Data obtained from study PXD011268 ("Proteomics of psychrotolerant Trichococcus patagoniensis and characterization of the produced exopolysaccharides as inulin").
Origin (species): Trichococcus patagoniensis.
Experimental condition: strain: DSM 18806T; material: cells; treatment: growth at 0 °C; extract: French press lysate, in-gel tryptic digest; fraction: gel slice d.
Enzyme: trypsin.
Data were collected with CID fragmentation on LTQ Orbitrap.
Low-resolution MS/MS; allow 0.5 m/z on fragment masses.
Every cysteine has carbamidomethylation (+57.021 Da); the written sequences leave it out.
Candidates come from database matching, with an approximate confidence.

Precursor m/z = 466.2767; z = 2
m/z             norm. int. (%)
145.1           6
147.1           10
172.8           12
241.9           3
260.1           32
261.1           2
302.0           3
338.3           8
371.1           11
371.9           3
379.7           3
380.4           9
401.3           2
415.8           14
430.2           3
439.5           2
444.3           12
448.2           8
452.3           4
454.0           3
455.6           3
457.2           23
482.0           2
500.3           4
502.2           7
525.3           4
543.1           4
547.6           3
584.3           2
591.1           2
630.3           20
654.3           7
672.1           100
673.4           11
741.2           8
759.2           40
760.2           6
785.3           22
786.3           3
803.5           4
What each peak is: 147.1 -> y1, 260.1 -> y2, 502.2 -> y4, 630.3 -> y5, 759.2 -> y6, 380.4 -> y6++, 415.8 -> y7++, 172.8 -> b2, 302.0 -> b3, 430.2 -> b4, 543.1 -> b5, 672.1 -> b6, 785.3 -> b7, 241.9 -> y2-H2O, 741.2 -> y6-H2O, 654.3 -> b6-H2O, 145.1 -> a2, 371.1 -> y3-H2O or y6-H2O++, 457.2 -> precursor-H2O++, 760.2 -> y6 M+1, 786.3 -> b7 M+1
Likeliest peptide: TAEKLEIK [99%]
Molecular formula: C41H74N10O14
Theoretical neutral mass: 930.5386 Da
Error: +0.3 ppm
Intensity explained: 81%
Backbone bonds with an ion: 7 of 7
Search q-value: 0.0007
Source protein: Large ribosomal subunit protein uL10 (rplJ, A0A2T5IJD6)
Taxon: Trichococcus patagoniensis